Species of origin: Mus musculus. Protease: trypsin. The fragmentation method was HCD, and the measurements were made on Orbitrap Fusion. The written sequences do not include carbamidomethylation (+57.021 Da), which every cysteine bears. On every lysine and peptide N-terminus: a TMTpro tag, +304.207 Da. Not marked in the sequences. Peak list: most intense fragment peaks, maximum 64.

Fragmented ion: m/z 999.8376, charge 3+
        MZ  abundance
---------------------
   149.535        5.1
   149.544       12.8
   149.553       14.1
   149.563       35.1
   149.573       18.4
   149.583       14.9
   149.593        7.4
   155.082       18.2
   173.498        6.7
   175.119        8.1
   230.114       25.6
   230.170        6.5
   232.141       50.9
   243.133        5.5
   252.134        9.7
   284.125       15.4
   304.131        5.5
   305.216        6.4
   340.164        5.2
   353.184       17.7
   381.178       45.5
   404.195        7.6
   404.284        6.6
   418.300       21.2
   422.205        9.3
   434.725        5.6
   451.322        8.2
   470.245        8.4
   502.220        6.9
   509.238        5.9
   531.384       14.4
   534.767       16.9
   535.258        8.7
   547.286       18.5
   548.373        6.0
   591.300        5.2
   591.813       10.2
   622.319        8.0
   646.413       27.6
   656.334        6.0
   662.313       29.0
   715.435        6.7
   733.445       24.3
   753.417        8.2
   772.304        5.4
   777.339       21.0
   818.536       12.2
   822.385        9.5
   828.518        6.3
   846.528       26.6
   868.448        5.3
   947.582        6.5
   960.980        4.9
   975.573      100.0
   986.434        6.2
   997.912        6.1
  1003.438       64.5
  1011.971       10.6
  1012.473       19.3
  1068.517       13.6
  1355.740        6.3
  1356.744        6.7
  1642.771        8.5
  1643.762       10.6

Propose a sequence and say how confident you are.
#1 LLDSLEPPGEPGPSTSIPEN[Deamidated]DTVDGR, probability 99%

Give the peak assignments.
int. PG = 155.082, y1 = 175.119, y2 = 232.141, int. LE = 243.133, int. PPG = 252.134, int. PGE = 284.125, cleaved tag = 305.216, int. EPPG = 381.178, b1 = 418.300, y9 2+ = 502.220, b2 = 531.384, y5 = 547.286, b3 = 646.413, y6 = 662.313, b4-H2O = 715.435, b4 = 733.445, y7 = 777.339, a5 = 818.536, b5-H2O = 828.518, b5 = 846.528, a6 = 947.582, b6 = 975.573, y9 = 1003.438, y20 2+ = 1011.971, y20 2+ 13C = 1012.473, b10 = 1355.740, b10 13C = 1356.744, y16 = 1642.771, y16 13C = 1643.762